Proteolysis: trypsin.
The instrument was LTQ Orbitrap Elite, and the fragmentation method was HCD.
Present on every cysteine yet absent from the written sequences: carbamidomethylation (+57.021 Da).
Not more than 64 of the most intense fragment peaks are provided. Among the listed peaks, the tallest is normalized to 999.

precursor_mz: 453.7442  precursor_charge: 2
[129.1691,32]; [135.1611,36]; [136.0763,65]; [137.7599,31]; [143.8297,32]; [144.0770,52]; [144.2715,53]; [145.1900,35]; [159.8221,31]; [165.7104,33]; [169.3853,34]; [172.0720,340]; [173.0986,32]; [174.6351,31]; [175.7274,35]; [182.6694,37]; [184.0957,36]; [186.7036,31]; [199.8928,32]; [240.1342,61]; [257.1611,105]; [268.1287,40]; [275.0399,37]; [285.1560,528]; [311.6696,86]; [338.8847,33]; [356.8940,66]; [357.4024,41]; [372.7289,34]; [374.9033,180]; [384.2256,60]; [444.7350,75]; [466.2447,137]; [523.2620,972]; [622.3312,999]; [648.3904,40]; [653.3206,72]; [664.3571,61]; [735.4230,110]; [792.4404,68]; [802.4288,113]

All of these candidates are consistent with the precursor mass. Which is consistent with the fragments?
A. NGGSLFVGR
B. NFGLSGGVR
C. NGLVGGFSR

Result: C, NGLVGGFSR. In terms of matched b and y ions, the counts are 3 for A, 1 for B and 9 for C.

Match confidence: confident, 99%
Peak assignments:
a2: 144.0770
b2: 172.0720
a3: 257.1611
b3-NH3: 268.1287
b3: 285.1560
y6++: 311.6696
b4: 384.2256
p-H2O++: 444.7350
y4: 466.2447
y5: 523.2620
y6: 622.3312
y7: 735.4230
y8: 792.4404